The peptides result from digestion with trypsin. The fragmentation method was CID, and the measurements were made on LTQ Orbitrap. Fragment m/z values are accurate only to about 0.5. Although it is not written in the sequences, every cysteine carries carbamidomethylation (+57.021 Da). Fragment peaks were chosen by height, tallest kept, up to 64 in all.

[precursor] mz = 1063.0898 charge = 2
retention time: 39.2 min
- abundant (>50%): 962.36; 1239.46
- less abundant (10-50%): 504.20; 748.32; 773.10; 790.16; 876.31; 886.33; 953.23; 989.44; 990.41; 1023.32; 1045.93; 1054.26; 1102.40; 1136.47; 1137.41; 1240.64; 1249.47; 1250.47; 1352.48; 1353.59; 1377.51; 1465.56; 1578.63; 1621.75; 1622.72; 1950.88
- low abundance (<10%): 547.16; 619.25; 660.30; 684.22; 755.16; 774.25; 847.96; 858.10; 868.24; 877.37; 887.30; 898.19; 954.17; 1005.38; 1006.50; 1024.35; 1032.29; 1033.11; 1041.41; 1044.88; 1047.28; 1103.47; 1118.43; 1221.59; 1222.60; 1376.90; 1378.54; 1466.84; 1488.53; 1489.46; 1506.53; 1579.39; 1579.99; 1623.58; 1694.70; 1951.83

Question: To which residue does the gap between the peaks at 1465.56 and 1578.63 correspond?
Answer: Delta = 113.07; match: leucine or isoleucine (L/I) (residue mass 113.08).

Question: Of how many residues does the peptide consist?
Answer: 18 residues long.

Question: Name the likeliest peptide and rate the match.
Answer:
- SDKTDLLIHLLKEDTVER, 99%

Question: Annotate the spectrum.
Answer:
- y4, 504.20
- y5, 619.25
- y6, 748.32
- y7, 876.31
- y8, 989.44
- y9, 1102.40
- y10, 1239.46
- y11, 1352.48
- y12, 1465.56
- y13, 1578.63
- y13²⁺, 790.16
- y15²⁺, 898.19
- y16²⁺, 962.36
- b5, 547.16
- b6, 660.30
- b7, 773.10
- b8, 886.33
- b9, 1023.32
- b10, 1136.47
- b11, 1249.47
- b12, 1377.51
- b13, 1506.53
- b14, 1621.75
- b17, 1950.88
- b7-H2O, 755.16
- b8-H2O, 868.24
- b9-H2O, 1005.38
- b10-H2O, 1118.43
- b13-H2O, 1488.53
- a15, 1694.70
- prec-H2O²⁺, 1054.26
- b7+i, 774.25
- y7+i, 877.37
- b8+i, 887.30
- y8+i, 990.41
- b9+i, 1024.35
- y9+i, 1103.47
- b10+i, 1137.41
- y10+i, 1240.64
- b11+i, 1250.47
- y11+i, 1353.59
- b12+i, 1378.54
- b13-H2O+i, 1489.46
- b14+i, 1622.72
- b17+i, 1951.83

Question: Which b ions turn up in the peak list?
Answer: b5, b6, b7, b8, b9, b10, b11, b12, b13, b14 and b17.

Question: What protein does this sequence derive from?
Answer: ATP-dependent RNA helicase CshA (C8U37_11537, A0A2T5IGJ4), residues 228 to 245.

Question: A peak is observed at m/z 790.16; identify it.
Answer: m/z 790.16 represents y13²⁺, namely the last 13 residues (LLIHLLKEDTVER), charge 2+.